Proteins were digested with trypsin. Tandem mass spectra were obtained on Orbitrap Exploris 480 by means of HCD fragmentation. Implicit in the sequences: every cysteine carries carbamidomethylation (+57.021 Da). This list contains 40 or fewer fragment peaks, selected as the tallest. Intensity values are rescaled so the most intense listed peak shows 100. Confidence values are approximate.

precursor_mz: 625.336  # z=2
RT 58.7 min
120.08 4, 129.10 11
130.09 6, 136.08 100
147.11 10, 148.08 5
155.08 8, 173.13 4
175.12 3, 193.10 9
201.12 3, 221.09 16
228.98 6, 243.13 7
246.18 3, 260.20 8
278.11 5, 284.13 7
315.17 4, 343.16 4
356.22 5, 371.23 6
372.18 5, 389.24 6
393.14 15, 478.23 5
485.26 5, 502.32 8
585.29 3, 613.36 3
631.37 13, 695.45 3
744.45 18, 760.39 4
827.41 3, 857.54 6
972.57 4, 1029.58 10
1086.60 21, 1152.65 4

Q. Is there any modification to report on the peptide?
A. No, none to report.

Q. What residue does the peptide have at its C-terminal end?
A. K, that is, lysine.

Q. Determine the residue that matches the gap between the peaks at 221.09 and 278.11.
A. Delta = 57.02; match: glycine (G) (residue mass 57.02).

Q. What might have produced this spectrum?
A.
1. YGGDIIEIELK [0.99]

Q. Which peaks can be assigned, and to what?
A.
y1-H2O 129.10
y1-NH3 130.09
imm(Y) 136.08
y1 147.11
a2 193.10
b2 221.09
internal IE 243.13
y2 260.20
b3 278.11
internal GGDI 343.16
internal IIE 356.22
y3-H2O 371.23
internal EIE 372.18
y3 389.24
b4 393.14
internal IEIE 485.26
y4 502.32
y5-H2O 613.36
y5 631.37
y6 744.45
y7 857.54
y8 972.57
y9 1029.58
y10 1086.60